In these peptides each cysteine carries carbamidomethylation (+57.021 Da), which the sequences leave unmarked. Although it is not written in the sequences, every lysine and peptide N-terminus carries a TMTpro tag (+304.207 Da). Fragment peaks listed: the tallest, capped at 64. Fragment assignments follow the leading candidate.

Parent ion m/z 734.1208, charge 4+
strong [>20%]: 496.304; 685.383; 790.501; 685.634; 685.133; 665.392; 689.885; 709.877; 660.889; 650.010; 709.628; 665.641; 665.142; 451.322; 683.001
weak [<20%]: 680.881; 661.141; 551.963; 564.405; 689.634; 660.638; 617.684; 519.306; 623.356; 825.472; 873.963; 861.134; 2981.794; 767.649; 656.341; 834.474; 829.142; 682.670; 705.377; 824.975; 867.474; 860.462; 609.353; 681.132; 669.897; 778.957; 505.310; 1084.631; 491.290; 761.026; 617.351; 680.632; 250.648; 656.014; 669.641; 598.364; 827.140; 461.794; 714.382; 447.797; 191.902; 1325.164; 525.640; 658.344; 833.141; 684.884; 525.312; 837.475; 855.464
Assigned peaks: 496.304 (b7-H3PO4 2+), 790.501 (y4), 709.877 (precursor-H3PO4 4+ isotope), 709.628 (precursor-H3PO4 4+), 451.322 (y1), 564.405 (y2), 873.963 (y13-H3PO4 2+), 609.353 (b9-H3PO4 2+), 1084.631 (y8-H3PO4), 598.364 (b3-NH3), 461.794 (b6 2+), 658.344 (b9 2+)
Peptide call: RPGPPLS[+79.9663]PEIRS[+79.9663]PAGS[+79.9663]PELK - 0.90
Mods: phosphorylation on S7, phosphorylation on S12 and phosphorylation on S16; Precursor error: +1.0 ppm; Intensity explained: 28%; Backbone bonds with an ion: 5 of 19; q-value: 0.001; Protein: Chromosome alignment-maintaining phosphoprotein 1 (Champ1, Q8K327); Position in protein: 410-429; Species: Mus musculus

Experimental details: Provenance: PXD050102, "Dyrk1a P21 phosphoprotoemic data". Organism: Mus musculus. Whole brains snap-frozen, trypsin-digested, fractionated by solid-phase extraction; phosphopeptides enriched by site-specific antibody immunoaffinity (protein A beads); LC-MS/MS on Orbitrap Fusion. For digestion, trypsin was used. The measurements used Orbitrap Fusion as the mass spectrometer and HCD for fragmentation.